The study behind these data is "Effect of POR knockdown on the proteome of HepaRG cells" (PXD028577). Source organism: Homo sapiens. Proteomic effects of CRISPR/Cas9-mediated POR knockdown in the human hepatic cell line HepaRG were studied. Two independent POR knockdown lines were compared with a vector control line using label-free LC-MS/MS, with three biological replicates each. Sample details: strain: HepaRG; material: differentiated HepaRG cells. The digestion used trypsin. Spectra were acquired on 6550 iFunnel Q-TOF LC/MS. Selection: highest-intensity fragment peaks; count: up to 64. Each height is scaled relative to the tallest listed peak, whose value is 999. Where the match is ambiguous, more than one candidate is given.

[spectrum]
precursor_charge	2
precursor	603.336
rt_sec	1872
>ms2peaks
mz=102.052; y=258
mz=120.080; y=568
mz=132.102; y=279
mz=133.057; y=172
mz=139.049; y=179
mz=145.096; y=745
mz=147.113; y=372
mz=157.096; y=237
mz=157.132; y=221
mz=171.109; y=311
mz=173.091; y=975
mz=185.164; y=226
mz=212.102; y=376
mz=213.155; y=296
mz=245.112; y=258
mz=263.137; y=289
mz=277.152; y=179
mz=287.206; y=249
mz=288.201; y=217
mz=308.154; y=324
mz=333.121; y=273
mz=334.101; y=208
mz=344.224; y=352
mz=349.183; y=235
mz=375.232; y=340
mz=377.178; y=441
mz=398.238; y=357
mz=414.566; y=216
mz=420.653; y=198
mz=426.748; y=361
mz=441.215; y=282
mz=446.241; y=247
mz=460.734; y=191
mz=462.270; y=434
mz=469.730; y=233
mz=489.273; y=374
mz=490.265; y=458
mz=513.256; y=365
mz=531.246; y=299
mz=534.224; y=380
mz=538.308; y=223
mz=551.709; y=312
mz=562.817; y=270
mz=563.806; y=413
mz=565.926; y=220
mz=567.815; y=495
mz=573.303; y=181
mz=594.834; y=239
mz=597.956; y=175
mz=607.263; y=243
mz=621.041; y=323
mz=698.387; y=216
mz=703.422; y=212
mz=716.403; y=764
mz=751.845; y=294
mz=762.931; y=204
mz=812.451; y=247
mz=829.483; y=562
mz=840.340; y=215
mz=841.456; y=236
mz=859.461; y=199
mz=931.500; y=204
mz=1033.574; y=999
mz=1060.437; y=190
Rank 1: ATGFININSLR (firm, 99%)
Chemical formula: C53H88N16O16; Matched intensity: 41%; Bond coverage: 7 of 10; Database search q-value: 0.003; Taxon: Homo sapiens; Residues the ladder does not order: G3-F4, N6-I7, L10-R11
Interpreted peaks: {"120.08": "immonium F", "145.10": "a2", "173.09": "b2", "212.10": "b3-H2O", "288.20": "y2", "349.18": "a4", "375.23": "y3", "377.18": "b4", "462.27": "a5", "489.27": "y4", "490.27": "b5", "567.82": "y10^2+", "698.39": "y6-H2O", "716.40": "y6", "812.45": "y7-NH3", "829.48": "y7", "1033.57": "y9"}